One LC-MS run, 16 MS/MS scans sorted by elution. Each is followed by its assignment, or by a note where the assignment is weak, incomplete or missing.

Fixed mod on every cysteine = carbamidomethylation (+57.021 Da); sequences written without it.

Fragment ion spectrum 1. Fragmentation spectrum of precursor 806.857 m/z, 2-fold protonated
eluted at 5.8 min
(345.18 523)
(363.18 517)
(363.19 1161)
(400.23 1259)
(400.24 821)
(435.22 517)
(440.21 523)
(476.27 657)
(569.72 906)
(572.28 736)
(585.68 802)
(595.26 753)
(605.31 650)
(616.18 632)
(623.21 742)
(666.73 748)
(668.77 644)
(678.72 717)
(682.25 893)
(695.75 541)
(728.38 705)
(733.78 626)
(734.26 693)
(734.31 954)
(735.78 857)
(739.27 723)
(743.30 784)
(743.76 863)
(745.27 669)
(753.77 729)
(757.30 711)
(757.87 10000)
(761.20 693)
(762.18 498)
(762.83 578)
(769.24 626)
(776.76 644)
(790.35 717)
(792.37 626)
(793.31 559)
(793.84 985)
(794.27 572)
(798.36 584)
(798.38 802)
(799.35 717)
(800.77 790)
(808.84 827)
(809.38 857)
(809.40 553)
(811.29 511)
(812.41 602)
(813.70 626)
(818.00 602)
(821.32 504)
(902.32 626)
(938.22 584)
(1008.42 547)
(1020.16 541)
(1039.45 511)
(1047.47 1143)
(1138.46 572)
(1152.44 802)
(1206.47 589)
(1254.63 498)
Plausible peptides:
- RKDS[Phospho]DTPQELSEK	0.45
- RKDSDT[Phospho]PQELSEK	0.15
- none of these	0.40
Annotated peaks (best match):
* 363.19 = y3
* 476.27 = y4
* 605.31 = y5
* 400.23 = b3
* 682.25 = b5
* 1008.42 = b8
* 345.18 = y3-H2O
* 812.41 = y7-H2O
* 1039.45 = b9-H3PO4
* 757.87 = p-H3PO4²⁺
* 798.36 = p-NH3²⁺

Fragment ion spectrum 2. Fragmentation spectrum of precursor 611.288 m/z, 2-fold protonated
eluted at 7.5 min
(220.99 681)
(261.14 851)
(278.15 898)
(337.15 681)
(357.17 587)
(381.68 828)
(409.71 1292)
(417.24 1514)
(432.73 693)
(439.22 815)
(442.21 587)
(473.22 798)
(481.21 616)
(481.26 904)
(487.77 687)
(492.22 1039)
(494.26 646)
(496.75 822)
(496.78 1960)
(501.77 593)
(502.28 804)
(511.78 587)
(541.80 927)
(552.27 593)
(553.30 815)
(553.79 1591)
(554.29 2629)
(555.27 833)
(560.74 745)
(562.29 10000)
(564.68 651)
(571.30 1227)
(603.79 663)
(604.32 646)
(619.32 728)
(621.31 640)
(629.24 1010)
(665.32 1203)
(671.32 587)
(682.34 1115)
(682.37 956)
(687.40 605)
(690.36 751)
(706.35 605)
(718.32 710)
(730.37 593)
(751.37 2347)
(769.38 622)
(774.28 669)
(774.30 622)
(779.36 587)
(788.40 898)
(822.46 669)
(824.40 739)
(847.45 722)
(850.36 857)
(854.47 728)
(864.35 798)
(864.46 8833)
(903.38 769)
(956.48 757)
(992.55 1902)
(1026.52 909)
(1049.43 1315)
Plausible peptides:
- MKIS[Phospho]QHEIR	0.95
Annotated peaks:
* 417.24 = y3
* 554.29 = y4
* 682.37 = y5
* 751.37 = y6-H3PO4
* 864.46 = y7-H3PO4
* 992.55 = y8-H3PO4
* 496.78 = y8-H3PO4²⁺

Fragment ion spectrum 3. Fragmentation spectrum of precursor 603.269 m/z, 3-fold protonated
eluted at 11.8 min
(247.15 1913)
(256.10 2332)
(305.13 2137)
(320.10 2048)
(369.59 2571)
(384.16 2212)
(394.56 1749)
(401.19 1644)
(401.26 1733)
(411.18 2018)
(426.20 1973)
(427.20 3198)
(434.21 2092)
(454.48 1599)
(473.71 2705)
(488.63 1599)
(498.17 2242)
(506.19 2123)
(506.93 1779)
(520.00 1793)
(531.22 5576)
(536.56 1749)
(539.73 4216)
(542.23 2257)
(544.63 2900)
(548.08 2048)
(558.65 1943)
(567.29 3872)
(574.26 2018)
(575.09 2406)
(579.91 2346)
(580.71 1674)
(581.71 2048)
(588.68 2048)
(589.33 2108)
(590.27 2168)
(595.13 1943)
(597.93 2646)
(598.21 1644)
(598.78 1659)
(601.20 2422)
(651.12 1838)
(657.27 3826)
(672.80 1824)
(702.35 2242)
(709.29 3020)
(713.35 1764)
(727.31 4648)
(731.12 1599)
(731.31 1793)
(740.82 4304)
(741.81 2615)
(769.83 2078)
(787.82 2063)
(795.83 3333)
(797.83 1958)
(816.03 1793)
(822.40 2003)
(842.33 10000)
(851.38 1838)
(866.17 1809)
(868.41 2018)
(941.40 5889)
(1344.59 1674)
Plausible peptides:
- SIQHTYHVDANDHDR	0.90
Annotated peaks:
* 427.20 = y3
* 542.23 = y4
* 727.31 = y6
* 842.33 = y7
* 941.40 = y8
* 539.73 = y9²⁺
* 536.56 = y13³⁺
* 574.26 = y14³⁺
* 567.29 = b5
* 434.21 = b7²⁺
* 709.29 = y6-H2O
* 531.22 = y9-NH3²⁺
* 731.31 = y12-H2O²⁺
* 795.83 = y13-NH3²⁺

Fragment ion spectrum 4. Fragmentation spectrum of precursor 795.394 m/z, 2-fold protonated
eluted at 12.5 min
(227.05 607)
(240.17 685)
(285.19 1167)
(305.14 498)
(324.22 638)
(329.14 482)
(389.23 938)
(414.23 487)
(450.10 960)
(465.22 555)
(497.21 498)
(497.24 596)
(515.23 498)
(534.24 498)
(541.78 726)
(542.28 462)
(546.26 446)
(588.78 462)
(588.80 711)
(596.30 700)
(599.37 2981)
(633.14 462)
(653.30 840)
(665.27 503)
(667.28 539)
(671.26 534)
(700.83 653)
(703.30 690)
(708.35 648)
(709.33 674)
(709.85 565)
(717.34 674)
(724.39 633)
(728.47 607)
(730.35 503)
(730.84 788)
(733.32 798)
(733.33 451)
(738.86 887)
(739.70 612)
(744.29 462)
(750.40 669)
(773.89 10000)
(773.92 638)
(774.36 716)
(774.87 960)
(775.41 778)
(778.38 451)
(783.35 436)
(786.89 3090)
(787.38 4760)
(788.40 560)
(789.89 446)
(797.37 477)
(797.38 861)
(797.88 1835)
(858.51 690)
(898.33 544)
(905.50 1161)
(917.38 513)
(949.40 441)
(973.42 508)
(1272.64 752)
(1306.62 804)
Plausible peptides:
- LK[Carbamyl]ECCEKPLLEK	0.35
- none of these	0.65
Annotated peaks:
* 389.23 = y3
* 599.37 = y5
* 588.78 = y9²⁺
* 653.30 = y10²⁺
* 738.86 = y11²⁺
* 285.19 = b2
* 414.23 = b3
* 973.42 = b7-H2O
* 786.89 = p-NH3²⁺

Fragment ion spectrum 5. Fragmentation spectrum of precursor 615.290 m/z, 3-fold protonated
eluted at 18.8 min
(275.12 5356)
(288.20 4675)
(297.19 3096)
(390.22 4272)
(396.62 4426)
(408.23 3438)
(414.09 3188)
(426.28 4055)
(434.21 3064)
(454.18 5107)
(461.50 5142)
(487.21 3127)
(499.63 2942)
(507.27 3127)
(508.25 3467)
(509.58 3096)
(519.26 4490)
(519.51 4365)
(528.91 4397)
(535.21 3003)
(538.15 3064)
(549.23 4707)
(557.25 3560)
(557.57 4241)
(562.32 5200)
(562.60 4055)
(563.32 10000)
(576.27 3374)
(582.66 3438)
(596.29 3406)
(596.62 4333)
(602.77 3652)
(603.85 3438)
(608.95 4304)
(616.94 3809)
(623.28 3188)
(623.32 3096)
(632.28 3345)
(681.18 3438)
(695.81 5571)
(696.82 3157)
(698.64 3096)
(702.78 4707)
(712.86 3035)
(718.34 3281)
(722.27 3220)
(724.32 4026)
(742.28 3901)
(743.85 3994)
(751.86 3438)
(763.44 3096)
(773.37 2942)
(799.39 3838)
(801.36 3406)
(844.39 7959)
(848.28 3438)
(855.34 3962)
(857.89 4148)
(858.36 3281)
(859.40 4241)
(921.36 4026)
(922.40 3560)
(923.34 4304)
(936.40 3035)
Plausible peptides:
- GPWLQQ[Ammonia-loss]DNCSLHHLR	0.15
- GPWLQ[Ammonia-loss]QDNCSLHHLR	0.15
- none of these	0.70
Annotated peaks (best match):
* 288.20 = y2
* 562.32 = y4
* 576.27 = y9²⁺
* 695.81 = y11²⁺
* 922.40 = b8
* 408.23 = y3-NH3
* 743.85 = y12-NH3²⁺

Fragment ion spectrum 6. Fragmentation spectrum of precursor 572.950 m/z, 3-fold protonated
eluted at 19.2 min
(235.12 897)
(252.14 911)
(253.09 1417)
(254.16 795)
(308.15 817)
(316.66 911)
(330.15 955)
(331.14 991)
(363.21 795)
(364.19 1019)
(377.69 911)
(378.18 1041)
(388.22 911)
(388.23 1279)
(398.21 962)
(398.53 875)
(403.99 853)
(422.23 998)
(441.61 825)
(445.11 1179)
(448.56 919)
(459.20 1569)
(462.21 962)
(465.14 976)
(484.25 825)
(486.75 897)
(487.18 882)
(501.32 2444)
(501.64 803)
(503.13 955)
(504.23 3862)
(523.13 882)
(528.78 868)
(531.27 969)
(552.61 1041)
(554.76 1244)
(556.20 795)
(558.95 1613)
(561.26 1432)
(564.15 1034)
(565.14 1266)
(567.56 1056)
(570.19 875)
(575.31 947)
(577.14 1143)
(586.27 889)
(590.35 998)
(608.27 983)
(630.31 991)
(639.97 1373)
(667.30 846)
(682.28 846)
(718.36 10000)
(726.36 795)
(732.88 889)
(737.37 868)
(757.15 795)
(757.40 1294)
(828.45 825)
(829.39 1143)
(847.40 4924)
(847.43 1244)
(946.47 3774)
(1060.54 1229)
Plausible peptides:
- HDPHK[Carbamyl]LVEGCLVGGR	0.35
- none of these	0.65
Annotated peaks:
* 388.23 = y4
* 501.32 = y5
* 718.36 = y7
* 847.40 = y8
* 946.47 = y9
* 732.88 = y13²⁺
* 253.09 = b2
* 829.39 = y8-H2O
* 377.69 = b6-NH3²⁺

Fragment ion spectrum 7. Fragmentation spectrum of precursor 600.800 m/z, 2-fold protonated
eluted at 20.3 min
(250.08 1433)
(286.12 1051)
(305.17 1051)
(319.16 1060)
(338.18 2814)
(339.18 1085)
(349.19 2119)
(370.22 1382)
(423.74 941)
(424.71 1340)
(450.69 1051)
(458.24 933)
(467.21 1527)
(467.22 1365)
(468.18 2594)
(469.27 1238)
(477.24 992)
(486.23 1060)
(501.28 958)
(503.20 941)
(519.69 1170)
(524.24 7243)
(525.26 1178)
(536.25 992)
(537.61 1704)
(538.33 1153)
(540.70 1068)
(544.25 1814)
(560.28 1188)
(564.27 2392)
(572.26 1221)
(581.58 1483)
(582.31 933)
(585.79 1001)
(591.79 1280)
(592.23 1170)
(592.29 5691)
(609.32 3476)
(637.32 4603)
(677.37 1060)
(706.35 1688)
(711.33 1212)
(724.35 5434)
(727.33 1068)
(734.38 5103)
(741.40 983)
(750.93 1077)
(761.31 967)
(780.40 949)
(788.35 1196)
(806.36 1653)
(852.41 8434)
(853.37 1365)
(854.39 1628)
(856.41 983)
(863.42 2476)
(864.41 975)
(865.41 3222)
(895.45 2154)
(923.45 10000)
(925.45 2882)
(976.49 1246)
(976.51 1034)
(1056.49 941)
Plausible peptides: no reliable match

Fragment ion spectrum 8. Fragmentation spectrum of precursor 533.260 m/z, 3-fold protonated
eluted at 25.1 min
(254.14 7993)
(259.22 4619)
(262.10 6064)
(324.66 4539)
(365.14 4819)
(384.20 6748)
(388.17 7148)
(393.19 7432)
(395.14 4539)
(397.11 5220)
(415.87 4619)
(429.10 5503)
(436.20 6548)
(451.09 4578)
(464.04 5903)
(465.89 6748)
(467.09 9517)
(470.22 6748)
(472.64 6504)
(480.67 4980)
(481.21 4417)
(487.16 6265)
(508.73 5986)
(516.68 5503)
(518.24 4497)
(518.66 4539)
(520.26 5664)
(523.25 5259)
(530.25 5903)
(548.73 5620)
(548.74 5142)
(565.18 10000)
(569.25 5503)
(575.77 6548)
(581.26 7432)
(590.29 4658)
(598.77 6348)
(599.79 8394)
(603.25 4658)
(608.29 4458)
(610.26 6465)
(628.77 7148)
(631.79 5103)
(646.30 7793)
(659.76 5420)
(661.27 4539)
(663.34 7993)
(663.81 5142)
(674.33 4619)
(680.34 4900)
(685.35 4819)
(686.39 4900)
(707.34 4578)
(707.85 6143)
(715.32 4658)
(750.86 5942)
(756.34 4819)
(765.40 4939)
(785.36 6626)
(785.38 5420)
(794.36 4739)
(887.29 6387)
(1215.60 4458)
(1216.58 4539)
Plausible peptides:
- PSPTTTDLTHQNTGK	0.50
- none of these	0.50
Annotated peaks:
* 785.38 = y7
* 393.19 = y7²⁺
* 1215.60 = y11
* 608.29 = y11²⁺
* 707.34 = y13²⁺
* 750.86 = y14²⁺
* 590.29 = b11²⁺
* 530.25 = y5-NH3
* 599.79 = y11-NH3²⁺
* 707.85 = y13²⁺ M+1

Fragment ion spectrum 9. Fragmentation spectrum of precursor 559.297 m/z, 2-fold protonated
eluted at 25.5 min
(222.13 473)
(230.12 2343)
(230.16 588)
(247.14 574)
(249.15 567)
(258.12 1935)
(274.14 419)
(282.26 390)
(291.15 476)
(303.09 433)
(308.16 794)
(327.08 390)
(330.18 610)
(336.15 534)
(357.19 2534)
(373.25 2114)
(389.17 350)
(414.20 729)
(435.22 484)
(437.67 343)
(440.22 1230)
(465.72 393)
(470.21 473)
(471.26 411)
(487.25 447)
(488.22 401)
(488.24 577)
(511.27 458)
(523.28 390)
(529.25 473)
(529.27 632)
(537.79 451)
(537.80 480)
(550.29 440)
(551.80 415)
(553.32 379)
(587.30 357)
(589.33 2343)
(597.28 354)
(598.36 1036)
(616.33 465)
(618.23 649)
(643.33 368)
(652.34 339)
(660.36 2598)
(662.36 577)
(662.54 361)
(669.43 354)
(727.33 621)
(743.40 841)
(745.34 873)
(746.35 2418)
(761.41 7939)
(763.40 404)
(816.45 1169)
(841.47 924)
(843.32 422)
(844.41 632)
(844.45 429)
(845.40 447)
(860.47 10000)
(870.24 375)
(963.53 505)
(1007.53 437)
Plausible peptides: unknown

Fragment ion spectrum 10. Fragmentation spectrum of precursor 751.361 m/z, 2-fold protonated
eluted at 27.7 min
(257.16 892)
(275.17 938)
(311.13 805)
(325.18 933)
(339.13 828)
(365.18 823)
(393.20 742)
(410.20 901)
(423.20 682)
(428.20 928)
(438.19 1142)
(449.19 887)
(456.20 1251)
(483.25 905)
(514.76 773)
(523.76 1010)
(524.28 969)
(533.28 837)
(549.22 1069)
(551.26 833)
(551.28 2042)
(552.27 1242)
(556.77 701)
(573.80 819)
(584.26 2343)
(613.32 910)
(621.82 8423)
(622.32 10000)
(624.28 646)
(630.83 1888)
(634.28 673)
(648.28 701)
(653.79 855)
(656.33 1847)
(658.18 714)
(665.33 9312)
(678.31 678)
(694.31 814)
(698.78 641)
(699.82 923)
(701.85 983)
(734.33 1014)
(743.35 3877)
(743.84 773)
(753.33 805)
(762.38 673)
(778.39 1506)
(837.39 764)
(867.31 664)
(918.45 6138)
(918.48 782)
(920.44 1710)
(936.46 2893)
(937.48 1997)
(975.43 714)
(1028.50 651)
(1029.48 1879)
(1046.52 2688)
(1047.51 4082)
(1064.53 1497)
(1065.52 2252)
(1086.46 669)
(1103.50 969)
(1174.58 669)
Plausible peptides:
- GDSPVQGT[Dehydrated]INFEQK	0.85
- none of these	0.15
Annotated peaks:
* 275.17 = y2
* 551.28 = y4
* 665.33 = y5
* 778.39 = y6
* 918.48 = y8
* 1046.52 = y9
* 523.76 = y9²⁺
* 621.82 = y11²⁺
* 456.20 = b5
* 584.26 = b6
* 837.39 = b9
* 257.16 = y2-H2O
* 648.28 = y5-NH3
* 1028.50 = y9-H2O
* 1029.48 = y9-NH3
* 514.76 = y9-H2O²⁺
* 613.32 = y11-NH3²⁺
* 656.33 = y12-H2O²⁺
* 339.13 = b4-H2O
* 438.19 = b5-H2O
* 325.18 = internal PVQ
* 622.32 = y11²⁺ M+1

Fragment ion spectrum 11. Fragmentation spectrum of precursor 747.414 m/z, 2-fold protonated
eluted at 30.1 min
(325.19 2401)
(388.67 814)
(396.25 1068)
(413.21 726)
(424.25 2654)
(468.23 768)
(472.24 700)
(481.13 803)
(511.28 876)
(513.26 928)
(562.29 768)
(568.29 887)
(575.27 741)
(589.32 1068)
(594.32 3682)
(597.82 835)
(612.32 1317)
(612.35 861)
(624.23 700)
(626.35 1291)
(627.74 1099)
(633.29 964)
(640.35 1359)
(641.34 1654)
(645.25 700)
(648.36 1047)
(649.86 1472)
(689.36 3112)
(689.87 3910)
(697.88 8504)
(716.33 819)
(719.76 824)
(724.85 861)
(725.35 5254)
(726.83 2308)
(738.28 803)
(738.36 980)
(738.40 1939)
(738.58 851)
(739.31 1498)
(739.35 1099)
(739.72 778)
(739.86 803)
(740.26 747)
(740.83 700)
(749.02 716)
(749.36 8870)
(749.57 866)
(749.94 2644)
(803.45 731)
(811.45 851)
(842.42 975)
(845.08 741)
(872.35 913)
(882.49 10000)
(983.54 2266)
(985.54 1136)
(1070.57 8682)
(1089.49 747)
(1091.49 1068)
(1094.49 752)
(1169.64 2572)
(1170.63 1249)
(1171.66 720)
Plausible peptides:
- VPQVSTPT[Dehydrated]LVEVSR	0.60
- VPQVSTPTLVEVS[Dehydrated]R	0.10
- VPQVSTPTLVE[Dehydrated]VSR	0.10
- none of these	0.20
Annotated peaks (best match):
* 589.32 = y5
* 882.49 = y8
* 983.54 = y9
* 1070.57 = y10
* 1169.64 = y11
* 697.88 = y13²⁺
* 325.19 = b3
* 424.25 = b4
* 511.28 = b5
* 612.32 = b6
* 472.24 = y4-H2O
* 640.35 = y12-H2O²⁺
* 689.36 = y13-NH3²⁺
* 594.32 = b6-H2O
* 738.40 = p-H2O²⁺
* 513.26 = internal PQVST

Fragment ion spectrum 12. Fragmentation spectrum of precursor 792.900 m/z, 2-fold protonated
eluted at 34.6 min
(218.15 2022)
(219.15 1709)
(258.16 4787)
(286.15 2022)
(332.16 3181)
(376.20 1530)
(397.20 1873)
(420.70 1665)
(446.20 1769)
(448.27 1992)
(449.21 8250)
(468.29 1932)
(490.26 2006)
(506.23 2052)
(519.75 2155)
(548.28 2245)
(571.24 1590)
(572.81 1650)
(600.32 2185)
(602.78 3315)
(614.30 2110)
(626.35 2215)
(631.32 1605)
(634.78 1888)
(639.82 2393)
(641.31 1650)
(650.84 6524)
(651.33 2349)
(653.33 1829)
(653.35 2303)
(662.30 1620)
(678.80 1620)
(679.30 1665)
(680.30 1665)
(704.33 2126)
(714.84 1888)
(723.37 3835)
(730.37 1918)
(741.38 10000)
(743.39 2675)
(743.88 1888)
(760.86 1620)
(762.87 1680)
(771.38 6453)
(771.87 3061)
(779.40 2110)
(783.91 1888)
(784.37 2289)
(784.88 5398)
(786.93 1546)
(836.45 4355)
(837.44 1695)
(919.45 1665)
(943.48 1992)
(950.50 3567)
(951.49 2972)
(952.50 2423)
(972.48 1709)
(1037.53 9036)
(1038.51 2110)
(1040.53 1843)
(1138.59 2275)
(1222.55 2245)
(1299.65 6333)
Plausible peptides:
- VWYVSNID[Dehydrated]GTHIAK	0.75
- VWYVSNIDGT[Dehydrated]HIAK	0.10
- none of these	0.15
Annotated peaks (best match):
* 218.15 = y2
* 468.29 = y4
* 626.35 = y6
* 723.37 = y7
* 836.45 = y8
* 950.50 = y9
* 1037.53 = y10
* 1299.65 = y12
* 286.15 = b2
* 449.21 = b3
* 548.28 = b4
* 641.31 = y12-H2O²⁺
* 258.16 = a2
* 783.91 = p-H2O²⁺

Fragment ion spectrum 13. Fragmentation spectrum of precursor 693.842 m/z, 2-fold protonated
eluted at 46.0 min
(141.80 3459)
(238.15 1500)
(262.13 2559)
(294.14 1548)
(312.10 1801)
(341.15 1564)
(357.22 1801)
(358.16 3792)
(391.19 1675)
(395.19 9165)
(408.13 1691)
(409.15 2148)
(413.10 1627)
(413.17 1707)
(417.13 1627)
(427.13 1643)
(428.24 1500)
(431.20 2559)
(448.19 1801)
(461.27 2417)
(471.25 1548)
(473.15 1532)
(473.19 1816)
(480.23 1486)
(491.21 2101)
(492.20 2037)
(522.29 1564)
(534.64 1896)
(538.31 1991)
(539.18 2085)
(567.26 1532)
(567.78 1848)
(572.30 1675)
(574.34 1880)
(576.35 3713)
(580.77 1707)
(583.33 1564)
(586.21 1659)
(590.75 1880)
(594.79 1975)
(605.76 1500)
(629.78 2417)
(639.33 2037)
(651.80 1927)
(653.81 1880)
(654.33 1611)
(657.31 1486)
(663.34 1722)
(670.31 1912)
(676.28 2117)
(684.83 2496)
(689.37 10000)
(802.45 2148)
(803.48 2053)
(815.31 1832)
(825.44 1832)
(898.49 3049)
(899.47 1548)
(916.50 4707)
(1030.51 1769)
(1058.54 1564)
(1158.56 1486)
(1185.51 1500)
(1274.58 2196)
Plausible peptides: none found

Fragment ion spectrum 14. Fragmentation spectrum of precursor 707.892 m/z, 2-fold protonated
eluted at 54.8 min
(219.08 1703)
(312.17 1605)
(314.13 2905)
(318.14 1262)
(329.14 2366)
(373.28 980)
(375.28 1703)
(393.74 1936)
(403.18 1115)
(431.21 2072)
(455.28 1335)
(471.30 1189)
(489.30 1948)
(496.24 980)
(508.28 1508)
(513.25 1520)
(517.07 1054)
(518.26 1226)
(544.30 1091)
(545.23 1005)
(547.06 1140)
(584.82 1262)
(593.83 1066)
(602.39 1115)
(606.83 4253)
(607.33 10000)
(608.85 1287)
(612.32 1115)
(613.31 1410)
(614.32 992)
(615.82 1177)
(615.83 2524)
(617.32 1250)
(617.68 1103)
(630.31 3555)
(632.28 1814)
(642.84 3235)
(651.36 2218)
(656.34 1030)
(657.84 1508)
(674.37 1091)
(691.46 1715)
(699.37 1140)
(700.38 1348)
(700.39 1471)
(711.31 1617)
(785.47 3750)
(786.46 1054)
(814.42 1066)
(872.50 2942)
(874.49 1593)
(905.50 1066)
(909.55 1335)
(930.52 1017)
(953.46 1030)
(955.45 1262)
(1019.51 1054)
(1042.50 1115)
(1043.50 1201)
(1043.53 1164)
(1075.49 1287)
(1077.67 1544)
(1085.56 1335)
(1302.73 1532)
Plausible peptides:
- LAQT[Dehydrated]FSPSIDILK	0.85
- none of these	0.15
Annotated peaks:
* 373.28 = y3
* 785.47 = y7
* 872.50 = y8
* 615.83 = y11²⁺
* 651.36 = y12²⁺
* 630.31 = b6
* 814.42 = b8
* 1042.50 = b10
* 606.83 = y11-H2O²⁺
* 607.33 = y11-NH3²⁺
* 642.84 = y12-NH3²⁺
* 612.32 = b6-H2O
* 613.31 = b6-NH3
* 699.37 = p-NH3²⁺
* 1043.50 = b10 M+1

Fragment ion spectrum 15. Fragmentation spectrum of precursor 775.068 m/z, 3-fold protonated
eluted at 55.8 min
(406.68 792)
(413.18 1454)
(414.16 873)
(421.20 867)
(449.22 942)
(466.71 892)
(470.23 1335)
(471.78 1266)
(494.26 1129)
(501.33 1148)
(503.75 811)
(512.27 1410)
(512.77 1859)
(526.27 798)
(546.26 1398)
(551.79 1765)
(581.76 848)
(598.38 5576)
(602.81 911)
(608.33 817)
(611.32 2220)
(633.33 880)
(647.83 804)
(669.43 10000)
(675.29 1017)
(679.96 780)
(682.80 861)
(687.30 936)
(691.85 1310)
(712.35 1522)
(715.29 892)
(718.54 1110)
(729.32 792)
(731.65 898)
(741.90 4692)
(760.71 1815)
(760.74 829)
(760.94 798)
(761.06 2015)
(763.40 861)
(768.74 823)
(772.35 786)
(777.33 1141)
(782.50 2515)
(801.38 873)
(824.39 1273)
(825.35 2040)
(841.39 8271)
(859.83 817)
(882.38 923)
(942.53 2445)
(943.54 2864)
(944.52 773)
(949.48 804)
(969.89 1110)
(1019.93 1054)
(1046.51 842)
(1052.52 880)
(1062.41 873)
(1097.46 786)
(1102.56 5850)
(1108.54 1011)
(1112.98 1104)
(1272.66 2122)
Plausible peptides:
- EFHQAGK[Carbamyl]PIGLCCIAPVLAAK	0.40
- none of these	0.60
Annotated peaks:
* 501.33 = y5
* 598.38 = y6
* 669.43 = y7
* 782.50 = y8
* 942.53 = y9
* 471.78 = y9²⁺
* 1102.56 = y10
* 551.79 = y10²⁺
* 608.33 = y11²⁺
* 1272.66 = y12
* 741.90 = y14²⁺
* 841.39 = b7
* 421.20 = b7²⁺
* 526.27 = b9²⁺
* 1108.54 = b10
* 611.32 = b11²⁺
* 546.26 = b10-NH3²⁺
* 602.81 = b11-NH3²⁺

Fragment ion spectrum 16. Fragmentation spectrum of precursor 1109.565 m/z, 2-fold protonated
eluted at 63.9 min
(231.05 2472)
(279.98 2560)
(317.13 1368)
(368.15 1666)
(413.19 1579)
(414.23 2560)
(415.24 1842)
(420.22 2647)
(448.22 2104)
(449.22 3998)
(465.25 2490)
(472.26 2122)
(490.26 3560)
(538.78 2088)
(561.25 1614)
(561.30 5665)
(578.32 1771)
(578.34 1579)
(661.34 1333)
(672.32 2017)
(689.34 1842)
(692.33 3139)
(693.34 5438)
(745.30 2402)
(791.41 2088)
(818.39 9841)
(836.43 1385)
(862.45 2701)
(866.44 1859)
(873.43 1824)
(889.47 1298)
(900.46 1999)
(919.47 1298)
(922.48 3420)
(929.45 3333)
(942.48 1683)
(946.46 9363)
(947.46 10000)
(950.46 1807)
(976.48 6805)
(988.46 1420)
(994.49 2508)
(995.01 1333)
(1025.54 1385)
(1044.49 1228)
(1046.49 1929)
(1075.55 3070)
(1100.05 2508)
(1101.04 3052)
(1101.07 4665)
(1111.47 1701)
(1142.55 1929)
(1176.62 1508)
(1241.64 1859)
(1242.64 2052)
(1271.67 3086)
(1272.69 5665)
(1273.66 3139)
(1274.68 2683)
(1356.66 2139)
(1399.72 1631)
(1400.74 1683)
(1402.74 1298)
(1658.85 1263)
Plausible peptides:
- ASAFALQEQPVVNAVIDDTTK as its M+1 isotope	0.90
Annotated peaks:
* 791.41 = y7
* 862.45 = y8
* 976.48 = y9
* 1075.55 = y10
* 1271.67 = y12
* 1399.72 = y13
* 448.22 = b5
* 561.30 = b6
* 818.39 = b8
* 946.46 = b9
* 1241.64 = b12
* 561.25 = y5-H2O
* 672.32 = b7-NH3
* 420.22 = a5
* 1100.05 = p-H2O²⁺
* 947.46 = b9 M+1
* 1242.64 = b12 M+1
* 1400.74 = y13 M+1

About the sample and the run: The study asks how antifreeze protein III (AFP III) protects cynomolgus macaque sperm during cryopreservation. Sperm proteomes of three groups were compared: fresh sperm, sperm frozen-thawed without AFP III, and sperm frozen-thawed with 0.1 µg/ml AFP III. Sample details: organism: Macaca fascicularis; material: sperm. The proteins had been digested by trypsin. Data were collected on timsTOF Pro.